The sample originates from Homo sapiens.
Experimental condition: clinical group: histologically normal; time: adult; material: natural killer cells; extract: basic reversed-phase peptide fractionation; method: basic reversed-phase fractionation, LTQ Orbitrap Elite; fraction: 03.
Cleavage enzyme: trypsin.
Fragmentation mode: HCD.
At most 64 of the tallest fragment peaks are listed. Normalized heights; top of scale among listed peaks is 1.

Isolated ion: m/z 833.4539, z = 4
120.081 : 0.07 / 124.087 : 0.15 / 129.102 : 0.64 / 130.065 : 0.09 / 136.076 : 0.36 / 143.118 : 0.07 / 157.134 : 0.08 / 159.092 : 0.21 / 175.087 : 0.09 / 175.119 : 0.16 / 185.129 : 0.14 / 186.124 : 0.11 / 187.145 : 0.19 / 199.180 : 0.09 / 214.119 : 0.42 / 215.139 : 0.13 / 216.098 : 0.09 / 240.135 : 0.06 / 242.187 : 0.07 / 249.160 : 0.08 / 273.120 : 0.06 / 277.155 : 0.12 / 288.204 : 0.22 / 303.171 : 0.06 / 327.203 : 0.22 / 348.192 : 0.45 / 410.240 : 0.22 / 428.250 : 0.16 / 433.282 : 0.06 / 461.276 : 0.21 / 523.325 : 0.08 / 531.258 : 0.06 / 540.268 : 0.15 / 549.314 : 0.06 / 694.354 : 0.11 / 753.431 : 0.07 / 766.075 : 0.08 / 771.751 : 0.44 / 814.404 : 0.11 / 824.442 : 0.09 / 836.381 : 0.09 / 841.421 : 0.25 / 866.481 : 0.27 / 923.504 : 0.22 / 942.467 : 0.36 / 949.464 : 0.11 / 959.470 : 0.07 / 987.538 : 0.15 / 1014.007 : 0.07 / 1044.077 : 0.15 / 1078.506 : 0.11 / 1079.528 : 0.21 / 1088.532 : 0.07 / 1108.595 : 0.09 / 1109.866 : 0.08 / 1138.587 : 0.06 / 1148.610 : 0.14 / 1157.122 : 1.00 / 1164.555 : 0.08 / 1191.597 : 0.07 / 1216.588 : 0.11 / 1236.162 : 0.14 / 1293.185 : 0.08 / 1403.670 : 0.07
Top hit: ALYLIATNGTPELQNPEKLSPIFRDFLNR (prob. 99%)
Precursor error: +2.8 ppm
Intensity explained: 47%
Protein: Serine/threonine-protein kinase PAK 2 (PAK2, Q13177)
Location: 451-479
Observed mass: 3329.786 Da
Stretches of unproven order: A1-L2, I5-T7, G9-T10, P16-E17, K18-D25, F26-N28
Annotated peaks:
120.081 : 0.07 imm(F) / 124.087 : 0.15 n/a / 129.102 : 0.64 n/a / 130.065 : 0.09 n/a / 136.076 : 0.36 imm(Y) / 143.118 : 0.07 n/a / 157.134 : 0.08 a2 / 159.092 : 0.21 n/a / 175.087 : 0.09 n/a / 175.119 : 0.16 y1 / 185.129 : 0.14 b2 / 186.124 : 0.11 n/a / 187.145 : 0.19 n/a / 199.180 : 0.09 n/a / 214.119 : 0.42 n/a / 215.139 : 0.13 n/a / 216.098 : 0.09 internal TN / 240.135 : 0.06 n/a / 242.187 : 0.07 internal KL / 249.160 : 0.08 internal LY-CO / 273.120 : 0.06 internal TNG / 277.155 : 0.12 internal LY / 288.204 : 0.22 n/a / 303.171 : 0.06 n/a / 327.203 : 0.22 n/a / 348.192 : 0.45 b3 / 410.240 : 0.22 n/a / 428.250 : 0.16 n/a / 433.282 : 0.06 a4 / 461.276 : 0.21 b4 / 523.325 : 0.08 n/a / 531.258 : 0.06 n/a / 540.268 : 0.15 n/a / 549.314 : 0.06 y4 / 694.354 : 0.11 n/a / 753.431 : 0.07 y12^2 / 766.075 : 0.08 n/a / 771.751 : 0.44 y19^3 / 814.404 : 0.11 n/a / 824.442 : 0.09 y21^3 / 836.381 : 0.09 n/a / 841.421 : 0.25 n/a / 866.481 : 0.27 y14^2 / 923.504 : 0.22 y15^2 / 942.467 : 0.36 n/a / 949.464 : 0.11 n/a / 959.470 : 0.07 n/a / 987.538 : 0.15 y16^2 / 1014.007 : 0.07 n/a / 1044.077 : 0.15 y17^2 / 1078.506 : 0.11 n/a / 1079.528 : 0.21 n/a / 1088.532 : 0.07 n/a / 1108.595 : 0.09 y18^2 / 1109.866 : 0.08 n/a / 1138.587 : 0.06 n/a / 1148.610 : 0.14 y19-NH3^2 / 1157.122 : 1.00 y19^2 / 1164.555 : 0.08 n/a / 1191.597 : 0.07 n/a / 1216.588 : 0.11 n/a / 1236.162 : 0.14 y21^2 / 1293.185 : 0.08 y22^2 / 1403.670 : 0.07 n/a